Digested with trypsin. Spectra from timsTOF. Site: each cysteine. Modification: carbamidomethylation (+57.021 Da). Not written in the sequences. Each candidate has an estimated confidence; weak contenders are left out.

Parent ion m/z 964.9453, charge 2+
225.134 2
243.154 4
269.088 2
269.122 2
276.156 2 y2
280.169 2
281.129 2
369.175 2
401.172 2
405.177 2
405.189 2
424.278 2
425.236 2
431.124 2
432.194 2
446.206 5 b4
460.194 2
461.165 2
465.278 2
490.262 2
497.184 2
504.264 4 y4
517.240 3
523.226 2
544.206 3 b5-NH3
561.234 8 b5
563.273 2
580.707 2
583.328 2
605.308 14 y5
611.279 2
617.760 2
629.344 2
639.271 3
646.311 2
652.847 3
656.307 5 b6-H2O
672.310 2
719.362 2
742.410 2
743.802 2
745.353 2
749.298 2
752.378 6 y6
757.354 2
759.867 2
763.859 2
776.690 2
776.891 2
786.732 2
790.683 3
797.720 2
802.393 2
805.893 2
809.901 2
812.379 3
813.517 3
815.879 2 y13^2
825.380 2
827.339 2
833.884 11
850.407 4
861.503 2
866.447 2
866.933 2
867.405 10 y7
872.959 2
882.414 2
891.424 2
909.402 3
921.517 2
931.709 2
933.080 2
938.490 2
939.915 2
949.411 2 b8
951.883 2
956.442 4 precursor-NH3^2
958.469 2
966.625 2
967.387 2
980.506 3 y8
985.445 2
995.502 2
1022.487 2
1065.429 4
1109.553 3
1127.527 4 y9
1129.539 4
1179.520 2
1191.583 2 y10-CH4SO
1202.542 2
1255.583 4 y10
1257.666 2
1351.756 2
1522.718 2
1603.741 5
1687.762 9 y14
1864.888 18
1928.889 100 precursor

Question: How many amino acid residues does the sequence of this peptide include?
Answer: Its length is 16 residues.

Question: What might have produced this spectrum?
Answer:
1. LQGM[Oxidation]DIQM[Oxidation]IDFTDIEK (high, 99%)

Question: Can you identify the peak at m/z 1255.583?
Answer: Peak at m/z 1255.583, assigned y10: the last 10 residues (QMIDFTDIEK), charge 1+.